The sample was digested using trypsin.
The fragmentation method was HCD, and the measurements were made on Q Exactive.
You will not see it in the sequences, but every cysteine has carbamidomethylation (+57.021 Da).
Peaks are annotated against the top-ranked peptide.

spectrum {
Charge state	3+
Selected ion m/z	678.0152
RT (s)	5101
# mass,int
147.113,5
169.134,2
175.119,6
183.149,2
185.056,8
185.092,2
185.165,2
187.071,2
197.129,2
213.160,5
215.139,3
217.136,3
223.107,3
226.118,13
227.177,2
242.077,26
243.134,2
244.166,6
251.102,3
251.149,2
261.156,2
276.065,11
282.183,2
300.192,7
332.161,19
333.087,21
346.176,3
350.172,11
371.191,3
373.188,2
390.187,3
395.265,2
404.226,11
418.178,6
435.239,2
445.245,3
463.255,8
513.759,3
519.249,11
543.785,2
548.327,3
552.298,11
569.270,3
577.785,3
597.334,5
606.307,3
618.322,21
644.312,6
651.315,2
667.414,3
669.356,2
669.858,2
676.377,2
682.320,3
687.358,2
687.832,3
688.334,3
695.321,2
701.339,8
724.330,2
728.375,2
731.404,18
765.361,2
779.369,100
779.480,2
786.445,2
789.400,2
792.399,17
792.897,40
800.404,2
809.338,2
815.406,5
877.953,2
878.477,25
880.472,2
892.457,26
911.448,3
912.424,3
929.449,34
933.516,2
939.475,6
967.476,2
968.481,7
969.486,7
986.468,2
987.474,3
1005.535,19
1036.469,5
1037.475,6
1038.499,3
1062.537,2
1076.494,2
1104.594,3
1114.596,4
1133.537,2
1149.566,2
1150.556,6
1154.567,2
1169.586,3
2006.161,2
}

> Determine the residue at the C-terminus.
R, that is, arginine.

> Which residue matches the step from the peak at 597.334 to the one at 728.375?
They sit 131.041 apart, and that matches methionine (M) (residue mass 131.040).

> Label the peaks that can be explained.
b8	929.449
y8	878.477
y6	618.322
y7	731.404
y5	519.249
y4	404.226
y10++	552.298
y1	175.119
y12-NH3++	644.312
b5	597.334
b7	815.406
b10-NH3++	569.270
b9++	513.759
b8-H2O	911.448
b10++	577.785
b8-NH3	912.424
y10-NH3++	543.785
PQF internal	373.188
b10	1154.567
b6	728.375
b11++	651.315

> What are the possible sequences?
RPTELMSNPQFIVDGATR
Probability correct: 0.99

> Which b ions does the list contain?
b5, b6, b7, b8, b9, b10 and b11.